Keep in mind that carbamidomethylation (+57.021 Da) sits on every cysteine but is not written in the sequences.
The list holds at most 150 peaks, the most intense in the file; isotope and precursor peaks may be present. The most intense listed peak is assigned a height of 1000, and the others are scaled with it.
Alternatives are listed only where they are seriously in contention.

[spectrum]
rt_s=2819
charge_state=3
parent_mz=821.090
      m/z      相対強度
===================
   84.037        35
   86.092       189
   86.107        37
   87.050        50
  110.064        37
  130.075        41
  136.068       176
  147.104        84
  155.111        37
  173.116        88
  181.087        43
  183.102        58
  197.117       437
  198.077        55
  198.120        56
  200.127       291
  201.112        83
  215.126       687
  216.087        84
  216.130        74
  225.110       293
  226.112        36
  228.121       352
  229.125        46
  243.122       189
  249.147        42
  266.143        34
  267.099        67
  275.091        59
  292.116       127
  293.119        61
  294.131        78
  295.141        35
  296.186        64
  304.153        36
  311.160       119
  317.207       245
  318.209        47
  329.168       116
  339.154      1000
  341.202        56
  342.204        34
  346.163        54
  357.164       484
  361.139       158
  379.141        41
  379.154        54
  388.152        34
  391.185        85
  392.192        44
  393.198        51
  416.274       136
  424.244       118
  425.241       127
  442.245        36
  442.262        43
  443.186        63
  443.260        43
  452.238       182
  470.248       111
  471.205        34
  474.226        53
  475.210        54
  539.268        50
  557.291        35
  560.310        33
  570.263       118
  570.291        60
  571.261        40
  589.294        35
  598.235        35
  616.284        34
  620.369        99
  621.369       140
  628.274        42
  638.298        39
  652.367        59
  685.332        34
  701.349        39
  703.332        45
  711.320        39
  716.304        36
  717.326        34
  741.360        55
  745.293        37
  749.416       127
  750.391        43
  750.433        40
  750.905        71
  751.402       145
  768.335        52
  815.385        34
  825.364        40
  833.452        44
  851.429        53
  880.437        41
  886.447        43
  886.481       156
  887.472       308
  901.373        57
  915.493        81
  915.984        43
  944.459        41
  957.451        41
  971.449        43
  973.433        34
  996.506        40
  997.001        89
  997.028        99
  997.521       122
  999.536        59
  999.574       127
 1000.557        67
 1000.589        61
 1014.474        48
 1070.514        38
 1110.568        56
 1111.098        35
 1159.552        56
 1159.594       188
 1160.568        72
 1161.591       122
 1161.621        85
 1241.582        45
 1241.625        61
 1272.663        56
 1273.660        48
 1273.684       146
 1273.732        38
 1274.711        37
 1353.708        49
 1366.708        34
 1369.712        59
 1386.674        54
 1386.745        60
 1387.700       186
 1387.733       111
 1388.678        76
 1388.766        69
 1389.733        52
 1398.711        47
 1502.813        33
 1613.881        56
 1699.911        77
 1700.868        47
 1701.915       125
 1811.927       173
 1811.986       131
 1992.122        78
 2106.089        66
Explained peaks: 200.13 y4-17^2+, 317.21 y3, 318.21 y3 iso1, 329.17 a3, 339.15 b3-18, 342.20 int(LLN(+0.98)), 357.16 b3, 379.15 int(YQS), 416.27 y4, 442.26 a4, 452.24 b4-18, 470.25 b4, 616.28 b5-17, 620.37 y6, 685.33 y12-18^2+, 749.42 y7, 750.43 y7 iso1, 750.91 y13^2+, 815.39 precursor-17^3+, 886.48 y8, 944.46 b8-17, 996.51 y17^2+, 997.00 y17^2+ iso1, 999.57 y9, 1000.59 y9 iso1, 1014.47 b17-18^2+, 1159.59 y10, 1272.66 y11, 1273.66 y11 iso1, 1369.71 y12-18, 1387.70 y12, 1613.88 y14, 1700.87 y15, 1811.93 y16-17
Ranking:
1. EINLYQSLLN(+0.98)LCLHEGFVGIK (50%)
2. EINLYQSLLNLCLHEGFVGIK selected as M+1 (40%)
3. EINLYQ(+0.98)SLLNLCLHEGFVGIK (5%)
Precursor neutral mass: 2460.248 Da

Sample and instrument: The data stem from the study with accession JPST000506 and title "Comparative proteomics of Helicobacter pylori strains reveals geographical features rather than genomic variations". Bacterial cell lysates digested with trypsin, with phosphopeptide analysis; LC-MS/MS on Q Exactive and TripleTOF 5600 instruments. Cleaved with trypsin.